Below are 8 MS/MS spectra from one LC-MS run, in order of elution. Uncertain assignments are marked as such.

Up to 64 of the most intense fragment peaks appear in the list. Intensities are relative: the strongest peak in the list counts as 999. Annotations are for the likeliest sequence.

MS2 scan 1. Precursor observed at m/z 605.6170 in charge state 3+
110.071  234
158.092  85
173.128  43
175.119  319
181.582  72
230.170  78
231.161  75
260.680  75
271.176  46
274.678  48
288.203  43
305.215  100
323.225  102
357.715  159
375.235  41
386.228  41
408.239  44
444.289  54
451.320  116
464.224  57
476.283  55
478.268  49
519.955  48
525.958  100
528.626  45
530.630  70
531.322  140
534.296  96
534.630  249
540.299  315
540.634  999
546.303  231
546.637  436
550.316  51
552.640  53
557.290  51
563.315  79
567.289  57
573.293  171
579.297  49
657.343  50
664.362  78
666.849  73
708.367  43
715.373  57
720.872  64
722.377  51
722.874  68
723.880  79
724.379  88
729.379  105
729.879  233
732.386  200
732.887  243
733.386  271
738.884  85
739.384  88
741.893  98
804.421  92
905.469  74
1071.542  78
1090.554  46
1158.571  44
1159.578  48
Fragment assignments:
- 175.119: y1 +R
- 288.203: y2 +L
- 375.235: y3 +S
- 476.283: y4 +T
- 563.315: y5 +S
- 664.362: y6 +T
- 231.161: b1 2+ +(+304.21)-R
- 274.678: b2 2+ +S
- 158.092: y1-NH3
- 271.176: y2-NH3
- 733.386: y7-H3PO4
- 804.421: y8-H3PO4
- 905.469: y9-H3PO4
- 531.322: b2-NH3
- 357.715: b4-H3PO4 2+
- 408.239: b5-H3PO4 2+
- 305.215: cleaved tag
ID: (+304.21)-RSPS(+79.97)TAS(+79.97)TSTSLR
Confidence in the match: 0.90
Also possible: none

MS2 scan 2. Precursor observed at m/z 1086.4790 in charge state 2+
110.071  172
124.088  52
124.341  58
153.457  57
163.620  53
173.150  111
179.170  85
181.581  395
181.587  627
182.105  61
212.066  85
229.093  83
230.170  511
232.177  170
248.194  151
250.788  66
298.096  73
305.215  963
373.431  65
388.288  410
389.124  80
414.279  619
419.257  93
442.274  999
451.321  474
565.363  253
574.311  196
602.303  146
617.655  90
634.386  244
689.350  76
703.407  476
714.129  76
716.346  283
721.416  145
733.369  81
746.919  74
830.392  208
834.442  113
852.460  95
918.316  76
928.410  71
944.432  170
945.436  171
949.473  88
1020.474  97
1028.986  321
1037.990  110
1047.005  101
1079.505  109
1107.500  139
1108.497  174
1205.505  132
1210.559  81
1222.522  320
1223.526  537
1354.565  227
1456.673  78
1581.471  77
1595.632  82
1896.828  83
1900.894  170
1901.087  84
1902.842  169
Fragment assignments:
- 451.321: y1 +K(+304.21)
- 565.363: y2 +N
- 442.274: b1 +(+304.21)-H
- 602.303: b2 +C(+57.02)
- 716.346: b3 +N
- 830.392: b4 +N
- 944.432: b5 +N
- 1107.500: b6 +Y
- 1222.522: b7 +D
- 634.386: y3-H3PO4
- 721.416: y4-H3PO4
- 852.460: y5-H3PO4
- 1205.505: b7-NH3
- 414.279: a1
- 574.311: a2
- 1079.505: a6
- 389.124: C(+57.02)NN internal
- 110.071: immonium H
- 305.215: cleaved tag
- 945.436: b5 isotope
- 1108.497: b6 isotope
ID: (+304.21)-HC(+57.02)NNNYDMSS(+79.97)NK(+304.21)
Confidence in the match: 0.90
Also possible: (+304.21)-HC(+57.02)NNNYDMS(+79.97)SNK(+304.21) (prob. 0.10)
The peaks do not settle the modification site.

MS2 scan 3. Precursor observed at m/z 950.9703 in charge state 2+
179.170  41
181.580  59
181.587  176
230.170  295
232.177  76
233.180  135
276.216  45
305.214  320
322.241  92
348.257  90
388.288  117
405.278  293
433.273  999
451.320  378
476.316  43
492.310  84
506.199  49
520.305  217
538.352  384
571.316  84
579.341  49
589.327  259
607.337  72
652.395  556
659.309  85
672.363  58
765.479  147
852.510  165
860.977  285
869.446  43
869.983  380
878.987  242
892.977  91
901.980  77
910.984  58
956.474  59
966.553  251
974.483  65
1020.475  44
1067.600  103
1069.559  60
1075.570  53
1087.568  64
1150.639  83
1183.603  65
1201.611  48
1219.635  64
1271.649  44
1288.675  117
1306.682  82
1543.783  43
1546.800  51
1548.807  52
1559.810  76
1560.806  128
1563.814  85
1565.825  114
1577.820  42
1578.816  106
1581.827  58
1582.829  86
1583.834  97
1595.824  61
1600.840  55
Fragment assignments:
- 451.320: y1 +K(+304.21)
- 538.352: y2 +S
- 652.395: y3 +N
- 765.479: y4 +I
- 852.510: y5 +S
- 966.553: y6 +N
- 1067.600: y7 +T
- 433.273: b1 +(+304.21)-Q
- 520.305: b2 +S
- 1150.639: y8-CH4SO
- 589.327: b3-H3PO4
- 405.278: a1
- 492.310: a2
- 659.309: a3
- 901.980: parent-H3PO4 2+
- 305.214: cleaved tag
ID: (+304.21)-QSS(+79.97)M(+15.99)TNSINSK(+304.21)
Confidence in the match: 0.75
Also possible: (+304.21)-QSSM(+15.99)T(+79.97)NSINSK(+304.21) (prob. 0.20)
The peaks do not settle the modification site.

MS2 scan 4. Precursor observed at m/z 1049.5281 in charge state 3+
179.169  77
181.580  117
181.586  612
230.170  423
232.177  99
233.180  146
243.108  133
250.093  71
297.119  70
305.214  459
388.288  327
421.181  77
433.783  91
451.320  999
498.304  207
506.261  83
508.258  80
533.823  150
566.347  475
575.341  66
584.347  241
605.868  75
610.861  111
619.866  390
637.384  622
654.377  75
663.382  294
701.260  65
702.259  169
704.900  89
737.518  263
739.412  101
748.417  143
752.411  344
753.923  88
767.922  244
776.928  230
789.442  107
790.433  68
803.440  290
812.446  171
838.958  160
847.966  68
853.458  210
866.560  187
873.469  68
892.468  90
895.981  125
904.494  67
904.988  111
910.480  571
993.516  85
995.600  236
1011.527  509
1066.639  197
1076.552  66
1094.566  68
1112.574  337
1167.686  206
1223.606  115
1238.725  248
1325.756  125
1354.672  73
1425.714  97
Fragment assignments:
- 451.320: y1 +K(+304.21)
- 566.347: y2 +D
- 637.384: y3 +A
- 752.411: y4 +D
- 853.458: y5 +T
- 910.480: y6 +G
- 1011.527: y7 +T
- 1112.574: y8 +T
- 1354.672: y10 +NQ
- 1425.714: y11 +A
- 737.518: b1 +(+304.21)-K(+304.21)
- 866.560: b2 +E
- 433.783: b2 2+
- 995.600: b3 +E
- 498.304: b3 2+
- 1066.639: b4 +A
- 533.823: b4 2+
- 1167.686: b5 +T
- 584.347: b5 2+
- 1238.725: b6 +A
- 619.866: b6 2+
- 1325.756: b7 +S
- 663.382: b7 2+
- 892.468: y6-H2O
- 993.516: y7-H2O
- 1094.566: y8-H2O
- 1223.606: y9-NH3
- 575.341: b5-H2O 2+
- 610.861: b6-H2O 2+
- 654.377: b7-H2O 2+
- 704.900: b8-H3PO4 2+
- 748.417: b9-H3PO4 2+
- 776.928: b10-H3PO4 2+
- 812.446: b11-H3PO4 2+
- 847.966: b12-H3PO4 2+
- 904.988: b13-H3PO4 2+
- 243.108: NQ internal
- 305.214: cleaved tag
ID: (+304.21)-K(+304.21)EEATAST(+79.97)SGAANQTTGTDADK(+304.21)
Confidence in the match: 0.70
Also possible: (+304.21)-K(+304.21)EEATASTS(+79.97)GAANQTTGTDADK(+304.21) (prob. 0.20); (+304.21)-K(+304.21)EEATAS(+79.97)TSGAANQTTGTDADK(+304.21) (prob. 0.05)
The peaks do not settle the modification site.

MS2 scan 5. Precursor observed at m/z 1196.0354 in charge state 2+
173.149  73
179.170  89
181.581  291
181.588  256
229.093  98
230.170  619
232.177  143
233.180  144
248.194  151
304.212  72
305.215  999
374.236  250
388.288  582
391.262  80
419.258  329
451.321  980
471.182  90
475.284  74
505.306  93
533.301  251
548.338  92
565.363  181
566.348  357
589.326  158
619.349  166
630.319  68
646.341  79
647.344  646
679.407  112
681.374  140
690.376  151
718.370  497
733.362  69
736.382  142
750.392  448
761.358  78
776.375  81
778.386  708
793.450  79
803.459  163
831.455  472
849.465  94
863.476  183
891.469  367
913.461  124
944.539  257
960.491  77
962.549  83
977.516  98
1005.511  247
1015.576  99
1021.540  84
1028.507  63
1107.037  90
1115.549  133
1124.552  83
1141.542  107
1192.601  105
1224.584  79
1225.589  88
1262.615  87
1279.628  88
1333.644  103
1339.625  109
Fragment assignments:
- 451.321: y1 +K(+304.21)
- 566.348: y2 +D
- 681.374: y3 +D
- 419.258: b1 +(+304.21)-N
- 533.301: b2 +N
- 647.344: b3 +N
- 778.386: b4 +M
- 891.469: b5 +I
- 1005.511: b6 +N
- 548.338: y2-H2O
- 750.392: y4-H3PO4
- 913.461: y5-H3PO4
- 1141.542: y7-H3PO4
- 630.319: b3-NH3
- 761.358: b4-NH3
- 391.262: a1
- 505.306: a2
- 619.349: a3
- 863.476: a5
- 977.516: a6
- 305.215: cleaved tag
ID: (+304.21)-NNNMINM(+15.99)NNYS(+79.97)DDK(+304.21)
Confidence in the match: 0.99
Also possible: none

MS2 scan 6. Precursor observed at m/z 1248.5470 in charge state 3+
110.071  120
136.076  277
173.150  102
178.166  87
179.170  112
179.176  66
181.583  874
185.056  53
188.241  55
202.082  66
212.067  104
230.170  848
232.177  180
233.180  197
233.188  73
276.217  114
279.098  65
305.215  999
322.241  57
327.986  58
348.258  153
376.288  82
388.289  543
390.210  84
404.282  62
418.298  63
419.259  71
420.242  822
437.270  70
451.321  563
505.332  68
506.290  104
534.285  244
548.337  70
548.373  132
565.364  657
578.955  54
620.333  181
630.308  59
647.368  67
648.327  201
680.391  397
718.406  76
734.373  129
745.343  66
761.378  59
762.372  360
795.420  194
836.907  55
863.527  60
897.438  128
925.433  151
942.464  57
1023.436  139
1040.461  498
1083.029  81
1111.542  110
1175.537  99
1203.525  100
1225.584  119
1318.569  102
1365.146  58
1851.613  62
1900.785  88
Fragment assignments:
- 451.321: y1 +K(+304.21)
- 565.364: y2 +N
- 680.391: y3 +D
- 795.420: y4 +D
- 420.242: b1 +(+304.21)-D
- 534.285: b2 +N
- 648.327: b3 +N
- 762.372: b4 +N
- 925.433: b5 +Y
- 1040.461: b6 +D
- 1203.525: b7 +Y
- 548.337: y2-NH3
- 745.343: b4-NH3
- 1023.436: b6-NH3
- 506.290: a2
- 620.333: a3
- 734.373: a4
- 897.438: a5
- 1175.537: a7
- 202.082: NS internal
- 279.098: YD internal
- 136.076: immonium Y
- 305.215: cleaved tag
ID: (+304.21)-DNNNYDYNENS(+79.97)YDK(+304.21)NSM(+15.99)YDDNK(+304.21)
Confidence in the match: 0.40
Also possible: (+304.21)-DNNNYDYNENSYDK(+304.21)NS(+79.97)M(+15.99)YDDNK(+304.21) (prob. 0.30); (+304.21)-DNNNYDYNENSY(+79.97)DK(+304.21)NSM(+15.99)YDDNK(+304.21) (prob. 0.15); (+304.21)-DNNNYDYNENSYDK(+304.21)NSM(+15.99)Y(+79.97)DDNK(+304.21) (prob. 0.15)
The peaks do not settle the modification site.

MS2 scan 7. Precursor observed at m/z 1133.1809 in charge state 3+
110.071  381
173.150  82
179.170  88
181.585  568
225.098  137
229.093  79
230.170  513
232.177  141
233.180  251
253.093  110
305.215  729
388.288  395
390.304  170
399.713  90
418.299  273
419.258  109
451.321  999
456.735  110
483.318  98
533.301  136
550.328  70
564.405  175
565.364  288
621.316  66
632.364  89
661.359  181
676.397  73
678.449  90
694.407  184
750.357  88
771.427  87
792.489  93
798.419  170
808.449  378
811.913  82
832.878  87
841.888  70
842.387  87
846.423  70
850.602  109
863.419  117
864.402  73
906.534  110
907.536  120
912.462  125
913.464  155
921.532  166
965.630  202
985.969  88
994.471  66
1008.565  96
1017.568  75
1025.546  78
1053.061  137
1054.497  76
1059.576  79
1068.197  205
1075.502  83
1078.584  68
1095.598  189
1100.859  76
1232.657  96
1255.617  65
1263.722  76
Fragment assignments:
- 451.321: y1 +K(+304.21)
- 565.364: y2 +N
- 694.407: y3 +E
- 808.449: y4 +N
- 921.532: y5 +I
- 1008.565: y6 +S
- 1095.598: y7 +S
- 1232.657: y8 +H
- 418.299: b1 +(+304.21)-I
- 850.602: b2 +K(+304.21)
- 965.630: b3 +D
- 483.318: b3 2+
- 676.397: y3-H2O
- 1263.722: b6-H3PO4
- 632.364: b6-H3PO4 2+
- 811.913: b9-H3PO4 2+
- 390.304: a1
- 110.071: immonium H
- 305.215: cleaved tag
ID: (+304.21)-IK(+304.21)DS(+79.97)NDEDDS(+79.97)YDHSSINENK(+304.21)
Confidence in the match: 0.60
Also possible: (+304.21)-IK(+304.21)DS(+79.97)NDEDDSY(+79.97)DHSSINENK(+304.21) (prob. 0.35)
The peaks do not settle the modification site.

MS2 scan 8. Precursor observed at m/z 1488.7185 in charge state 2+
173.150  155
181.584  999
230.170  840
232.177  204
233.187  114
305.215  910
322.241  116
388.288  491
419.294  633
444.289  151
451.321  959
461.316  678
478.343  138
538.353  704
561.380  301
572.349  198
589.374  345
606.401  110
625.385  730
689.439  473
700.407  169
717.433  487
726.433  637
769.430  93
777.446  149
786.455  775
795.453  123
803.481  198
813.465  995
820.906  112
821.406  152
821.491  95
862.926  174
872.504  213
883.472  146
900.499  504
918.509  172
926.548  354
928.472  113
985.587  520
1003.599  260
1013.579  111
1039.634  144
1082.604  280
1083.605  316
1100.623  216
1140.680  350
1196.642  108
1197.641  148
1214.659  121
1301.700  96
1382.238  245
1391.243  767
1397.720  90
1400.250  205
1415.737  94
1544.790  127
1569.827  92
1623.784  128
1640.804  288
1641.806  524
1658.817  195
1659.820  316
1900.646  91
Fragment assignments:
- 451.321: y1 +K(+304.21)
- 538.353: y2 +S
- 625.385: y3 +S
- 726.433: y4 +T
- 813.465: y5 +S
- 926.548: y6 +L
- 1039.634: y7 +L
- 461.316: b1 +(+304.21)-R
- 589.374: b2 +Q
- 717.433: b3 +Q
- 918.509: b5 +SN
- 795.453: y5-H2O
- 572.349: b2-NH3
- 700.407: b3-NH3
- 786.455: b4-H2O
- 900.499: b5-H2O
- 1013.579: b6-H2O
- 1100.623: b7-H3PO4
- 1214.659: b8-H3PO4
- 1301.700: b9-H3PO4
- 1415.737: b10-H3PO4
- 1658.817: b12-H3PO4
- 561.380: a2
- 689.439: a3
- 305.215: cleaved tag
- 1659.820: b12-H3PO4 isotope
ID: (+304.21)-RQQSNIS(+79.97)NSNQDT(+79.97)LLSTSSK(+304.21)
Confidence in the match: 0.45
Also possible: (+304.21)-RQQSNIS(+79.97)NS(+79.97)NQDTLLSTSSK(+304.21) (prob. 0.25); (+304.21)-RQQSNISNS(+79.97)NQDT(+79.97)LLSTSSK(+304.21) (prob. 0.15); (+304.21)-RQQS(+79.97)NISNSNQDT(+79.97)LLSTSSK(+304.21) (prob. 0.05)
The peaks do not settle the modification site.

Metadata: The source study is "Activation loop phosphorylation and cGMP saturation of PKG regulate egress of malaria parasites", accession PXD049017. The analysed material came from Plasmodium falciparum 3D7. Saponin-lysed schizonts, urea extraction, LysC/trypsin digestion, TMTpro 18-plex labelling, SMOAC (TiO2 and Fe-NTA) phosphopeptide enrichment, high-pH reversed-phase fractionation; nanoLC on 50 cm EASY-Spray column, Orbitrap DDA with HCD MS2 and SPS MS3. The digest was prepared with trypsin. MS instrument: Orbitrap Eclipse | fragmentation: HCD.